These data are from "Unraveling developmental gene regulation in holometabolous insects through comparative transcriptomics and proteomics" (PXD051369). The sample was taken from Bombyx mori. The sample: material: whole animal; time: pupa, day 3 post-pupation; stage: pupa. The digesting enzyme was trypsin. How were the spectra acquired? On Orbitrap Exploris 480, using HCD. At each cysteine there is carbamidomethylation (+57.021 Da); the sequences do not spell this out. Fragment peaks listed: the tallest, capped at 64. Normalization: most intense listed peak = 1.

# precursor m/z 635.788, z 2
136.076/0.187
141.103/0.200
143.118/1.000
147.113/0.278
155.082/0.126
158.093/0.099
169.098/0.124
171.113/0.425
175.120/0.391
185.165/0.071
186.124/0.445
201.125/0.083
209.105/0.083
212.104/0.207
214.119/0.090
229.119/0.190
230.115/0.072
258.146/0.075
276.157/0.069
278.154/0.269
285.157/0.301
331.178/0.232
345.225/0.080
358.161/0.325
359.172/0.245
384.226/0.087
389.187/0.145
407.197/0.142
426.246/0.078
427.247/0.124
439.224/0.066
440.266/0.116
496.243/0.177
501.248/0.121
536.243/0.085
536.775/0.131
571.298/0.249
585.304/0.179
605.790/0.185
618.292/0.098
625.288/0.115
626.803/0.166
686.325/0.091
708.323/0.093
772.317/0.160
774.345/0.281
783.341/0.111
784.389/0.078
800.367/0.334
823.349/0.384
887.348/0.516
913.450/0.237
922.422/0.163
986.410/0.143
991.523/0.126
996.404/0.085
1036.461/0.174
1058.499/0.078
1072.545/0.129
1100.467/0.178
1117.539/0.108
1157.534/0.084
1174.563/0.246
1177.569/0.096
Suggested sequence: GLNVDM(ox)EGYEK (very high)
Chemical formula: C53H83N13O21S
Theoretical neutral mass: 1269.5547 Da
Bond coverage: 9 of 10
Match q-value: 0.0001
Protein: Alanine--tRNA ligase, cytoplasmic (P21894)
Residues whose order the peaks leave open: G1-L2
Peak labels: 147.113 (y(1)) | 276.157 (y(2)) | 439.224 (y(3)) | 496.243 (y(4)) | 625.288 (y(5)) | 772.317 (y(6)) | 887.348 (y(7)) | 986.410 (y(8)) | 1100.467 (y(9)) | 171.113 (b(2)) | 285.157 (b(3)) | 384.226 (b(4)) | 258.146 (y(2)-18) | 708.323 (y(6)-64) | 823.349 (y(7)-64) | 922.422 (y(8)-64) | 1036.461 (y(9)-64) | 143.118 (a(2)) | 136.076 (imm(Y))